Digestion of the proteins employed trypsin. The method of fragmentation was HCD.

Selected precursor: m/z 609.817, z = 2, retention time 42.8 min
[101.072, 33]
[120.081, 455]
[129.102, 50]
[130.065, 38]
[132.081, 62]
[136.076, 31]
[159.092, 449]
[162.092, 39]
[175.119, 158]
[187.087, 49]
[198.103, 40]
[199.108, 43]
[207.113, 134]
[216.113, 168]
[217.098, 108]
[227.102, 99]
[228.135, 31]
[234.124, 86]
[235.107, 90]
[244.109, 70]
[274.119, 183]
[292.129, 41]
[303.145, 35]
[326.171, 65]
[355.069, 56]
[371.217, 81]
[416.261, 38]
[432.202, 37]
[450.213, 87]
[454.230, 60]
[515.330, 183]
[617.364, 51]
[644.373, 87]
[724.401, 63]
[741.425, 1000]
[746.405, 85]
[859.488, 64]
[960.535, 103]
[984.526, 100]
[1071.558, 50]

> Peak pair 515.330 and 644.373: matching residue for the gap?
Gap of 129.043 observed, consistent with residue mass 129.043 for glutamate (E).

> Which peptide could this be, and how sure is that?
FSGWPEVQLR [secure]

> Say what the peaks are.
y1 (175.119); y3 (416.261); y4 (515.330); y5 (644.373); y6 (741.425); y6^2 (371.217); y8 (984.526); y9 (1071.558); b2 (235.107); b3 (292.129); y6-NH3 (724.401); b2-H2O (217.098); b3-H2O (274.119); a2 (207.113); internal PE-CO (199.108); internal GW-CO (216.113); internal PE (227.102); internal VQ (228.135); internal GW (244.109); internal PEV (326.171); internal PEVQ (454.230); imm(Q) (101.072); imm(F) (120.081); imm(W) (159.092)